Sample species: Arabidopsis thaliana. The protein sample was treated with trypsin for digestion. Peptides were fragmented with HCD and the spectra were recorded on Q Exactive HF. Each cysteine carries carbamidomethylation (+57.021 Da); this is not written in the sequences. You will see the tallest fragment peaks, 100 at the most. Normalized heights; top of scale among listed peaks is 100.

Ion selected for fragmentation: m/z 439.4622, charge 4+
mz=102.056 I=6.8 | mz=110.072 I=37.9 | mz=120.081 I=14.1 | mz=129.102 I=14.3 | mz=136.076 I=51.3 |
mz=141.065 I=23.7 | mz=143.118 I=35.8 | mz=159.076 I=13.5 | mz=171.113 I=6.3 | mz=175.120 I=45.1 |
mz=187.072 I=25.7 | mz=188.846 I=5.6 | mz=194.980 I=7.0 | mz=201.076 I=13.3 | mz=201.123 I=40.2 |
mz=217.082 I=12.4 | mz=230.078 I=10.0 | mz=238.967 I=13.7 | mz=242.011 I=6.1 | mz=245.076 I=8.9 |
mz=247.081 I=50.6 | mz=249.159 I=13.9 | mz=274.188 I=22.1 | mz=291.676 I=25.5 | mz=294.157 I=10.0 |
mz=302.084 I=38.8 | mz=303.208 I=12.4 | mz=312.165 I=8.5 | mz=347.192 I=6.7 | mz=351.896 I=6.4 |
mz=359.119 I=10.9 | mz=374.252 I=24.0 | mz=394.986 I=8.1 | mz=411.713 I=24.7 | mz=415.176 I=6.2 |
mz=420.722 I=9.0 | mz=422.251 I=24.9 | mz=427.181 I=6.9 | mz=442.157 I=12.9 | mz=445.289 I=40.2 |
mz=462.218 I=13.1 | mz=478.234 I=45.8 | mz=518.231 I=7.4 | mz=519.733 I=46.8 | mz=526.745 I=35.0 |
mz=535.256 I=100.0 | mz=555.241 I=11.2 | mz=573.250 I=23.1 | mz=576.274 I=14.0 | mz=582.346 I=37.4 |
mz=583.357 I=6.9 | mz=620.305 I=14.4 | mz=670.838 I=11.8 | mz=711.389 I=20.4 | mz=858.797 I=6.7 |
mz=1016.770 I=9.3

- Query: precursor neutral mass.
  1753.820 Da; that is (m/z − 1.00728) times 4.

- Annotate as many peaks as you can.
  y1 at 175.120, y3 at 374.252, y4 at 445.289, y5 at 582.346, y5^2 at 291.676, y6 at 711.389, y7^2 at 420.722, y8^2 at 478.234, y9^2 at 535.256, y11^2 at 620.305, y12^2 at 670.838, b2 at 187.072, b4 at 415.176, b6 at 573.250, y6-H2O^2 at 347.192, y7-H2O^2 at 411.713, y9-NH3^2 at 526.745, b6-H2O at 555.241, a2 at 159.076, GI-CO internal at 143.118, GI internal at 171.113, DE-CO internal at 217.082, ND internal at 230.078, DE internal at 245.076, NDE internal at 359.119, Imm-E at 102.056, Imm-H at 110.072

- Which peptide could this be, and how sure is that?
    ADDLTGINDEEHAAKR, almost certain, 99%